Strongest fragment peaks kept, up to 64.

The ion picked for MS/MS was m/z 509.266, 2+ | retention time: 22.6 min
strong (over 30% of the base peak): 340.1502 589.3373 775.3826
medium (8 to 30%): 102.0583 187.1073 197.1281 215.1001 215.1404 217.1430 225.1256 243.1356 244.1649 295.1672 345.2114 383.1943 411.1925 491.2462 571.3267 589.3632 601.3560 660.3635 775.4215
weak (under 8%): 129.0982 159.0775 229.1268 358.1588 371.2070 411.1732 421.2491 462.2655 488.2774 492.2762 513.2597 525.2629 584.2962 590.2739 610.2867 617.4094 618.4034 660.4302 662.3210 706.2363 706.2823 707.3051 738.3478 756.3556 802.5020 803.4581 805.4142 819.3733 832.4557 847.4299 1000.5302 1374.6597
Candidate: ELDAPFTPK
ID confidence: high, 99%
Theoretical neutral mass: 1016.5179 Da | Intensity explained: 55% | Bonds covered: 6 of 8 | Protein: Kinase domain protein (X801_09194, A0A1S8WKQ7) | Protein positions: 309-317
Annotation: 244.1649 = y2 | 345.2114 = y3 | 492.2762 = y4 | 589.3373 = y5 | 295.1672 = y5++ | 660.3635 = y6 | 775.3826 = y7 | 243.1356 = b2 | 358.1588 = b3 | 571.3267 = y5-H2O | 225.1256 = b2-H2O | 340.1502 = b3-H2O | 411.1925 = b4-H2O | 756.3556 = b7-H2O | 215.1404 = a2

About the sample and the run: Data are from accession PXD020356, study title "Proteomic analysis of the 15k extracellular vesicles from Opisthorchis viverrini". Sampled organism(s): Opisthorchis viverrini. Sample details: material: extracellular vesicles pelleting at 15,000 g (microvesicles); extract: EV cargo (luminal) proteins. Protease for the digest: trypsin. These spectra were measured on TripleTOF 6600.